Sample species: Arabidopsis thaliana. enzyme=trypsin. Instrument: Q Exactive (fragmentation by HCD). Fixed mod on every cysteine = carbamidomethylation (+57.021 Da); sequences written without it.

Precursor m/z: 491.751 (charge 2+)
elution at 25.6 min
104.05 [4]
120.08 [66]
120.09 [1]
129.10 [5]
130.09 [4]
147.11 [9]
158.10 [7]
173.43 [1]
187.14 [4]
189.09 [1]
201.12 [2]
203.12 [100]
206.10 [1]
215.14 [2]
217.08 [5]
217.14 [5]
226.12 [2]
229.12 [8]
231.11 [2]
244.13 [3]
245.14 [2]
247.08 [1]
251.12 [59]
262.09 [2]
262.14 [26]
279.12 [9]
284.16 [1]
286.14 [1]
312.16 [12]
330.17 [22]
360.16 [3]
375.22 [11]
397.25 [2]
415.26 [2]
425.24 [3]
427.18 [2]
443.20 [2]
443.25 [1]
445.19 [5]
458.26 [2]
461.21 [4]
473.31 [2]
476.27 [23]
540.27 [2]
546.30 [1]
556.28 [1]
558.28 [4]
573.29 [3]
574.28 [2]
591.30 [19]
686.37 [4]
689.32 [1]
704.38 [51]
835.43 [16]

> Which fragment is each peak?
y1 +K	147.11
y2 +D	262.14
y3 +L	375.22
y4 +T	476.27
y5 +D	591.30
y6 +L	704.38
y7 +M	835.43
b2 +FM	279.12
y1-H2O	129.10
y1-NH3	130.09
y2-H2O	244.13
y4-H2O	458.26
y5-H2O	573.29
y6-H2O	686.37
a2	251.12
internal TL-CO	187.14
internal DT-CO	189.09
internal LD-CO	201.12
internal TL	215.14
internal DT	217.08
internal LD	229.12
internal LDT-H2O	312.16
internal LDT	330.17
internal MLD	360.16
internal LDTL	443.25
internal DTLD	445.19
internal MLDT	461.21
imm. M	104.05
imm. F	120.08

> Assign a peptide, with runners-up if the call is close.
FMLDTLDK, almost certain, 99%

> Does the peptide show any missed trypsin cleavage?
Zero.

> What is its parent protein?
Nucleolar protein 56 (AT9943_LOCUS4049, A0A7G2E185), residues 1264 to 1271; it is shared, with other genes numbering 4.